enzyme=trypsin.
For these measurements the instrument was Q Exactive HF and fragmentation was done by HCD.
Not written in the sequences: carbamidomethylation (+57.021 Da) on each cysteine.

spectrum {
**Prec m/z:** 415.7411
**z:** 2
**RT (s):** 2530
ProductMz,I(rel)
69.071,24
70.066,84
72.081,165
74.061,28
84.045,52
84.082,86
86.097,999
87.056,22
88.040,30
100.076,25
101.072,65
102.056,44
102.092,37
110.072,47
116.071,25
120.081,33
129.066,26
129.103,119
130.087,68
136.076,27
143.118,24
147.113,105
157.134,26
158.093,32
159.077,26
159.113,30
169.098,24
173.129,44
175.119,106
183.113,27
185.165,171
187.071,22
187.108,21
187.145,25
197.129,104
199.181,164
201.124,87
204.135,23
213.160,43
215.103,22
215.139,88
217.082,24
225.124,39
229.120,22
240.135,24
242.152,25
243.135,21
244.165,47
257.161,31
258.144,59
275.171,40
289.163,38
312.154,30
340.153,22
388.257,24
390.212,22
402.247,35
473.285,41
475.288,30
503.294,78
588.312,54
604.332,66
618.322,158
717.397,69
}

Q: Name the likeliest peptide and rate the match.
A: IVDLSQR, probability 0.95

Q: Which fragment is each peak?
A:
72.08: immonium V
84.05: immonium Q-NH3
86.10: immonium L/I
88.04: immonium D
101.07: immonium Q
158.09: y1-NH3
173.13: internal-LS-CO
175.12: y1
183.11: internal-LS-H2O
185.17: a2
187.11: internal-VD-CO
201.12: internal-LS
213.16: b2
215.10: internal-VD
229.12: internal-DL
390.21: y3
503.29: y4
618.32: y5
717.40: y6

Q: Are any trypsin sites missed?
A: No missed cleavages.

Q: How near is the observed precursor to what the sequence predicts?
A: Error in ppm: +2.3 (calculated m/z 415.7402).

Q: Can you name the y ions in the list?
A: y1, y3, y4, y5 and y6.